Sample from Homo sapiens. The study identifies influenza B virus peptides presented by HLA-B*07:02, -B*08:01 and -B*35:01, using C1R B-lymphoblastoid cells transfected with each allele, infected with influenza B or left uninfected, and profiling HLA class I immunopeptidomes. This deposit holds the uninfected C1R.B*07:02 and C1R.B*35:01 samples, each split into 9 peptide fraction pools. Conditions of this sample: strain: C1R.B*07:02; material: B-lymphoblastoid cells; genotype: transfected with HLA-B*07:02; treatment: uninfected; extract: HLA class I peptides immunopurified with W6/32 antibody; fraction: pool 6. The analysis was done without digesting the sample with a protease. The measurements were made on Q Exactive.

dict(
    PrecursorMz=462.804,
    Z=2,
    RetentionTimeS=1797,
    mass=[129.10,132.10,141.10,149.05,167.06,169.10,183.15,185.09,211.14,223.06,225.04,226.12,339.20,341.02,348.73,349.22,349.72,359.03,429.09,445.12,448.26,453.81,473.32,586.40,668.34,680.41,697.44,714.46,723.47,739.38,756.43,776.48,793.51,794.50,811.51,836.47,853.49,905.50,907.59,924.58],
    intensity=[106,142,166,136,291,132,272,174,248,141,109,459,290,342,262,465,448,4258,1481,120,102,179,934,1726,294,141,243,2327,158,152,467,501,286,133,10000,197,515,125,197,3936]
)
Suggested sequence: LPQLGKRL, 99%
Mods: none
Calculated mass: 923.5916 Da
Explained intensity: 55%
Backbone bonds with an ion: 5 of 7
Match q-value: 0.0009
Source protein: Zinc finger HIT domain-containing protein 1 (ZNHIT1, O43257)
Protein's organism: Homo sapiens
Precursor neutral mass: 923.593 Da
Explained peaks:
132.10 → y1+
473.32 → y4+
586.40 → y5+
714.46 → y6+
811.51 → y7+
211.14 → b2+
339.20 → b3+
793.51 → b7+
697.44 → y6-NH3+
349.22 → y6-NH3++
776.48 → b7-NH3+
183.15 → a2+
226.12 → internal-PQ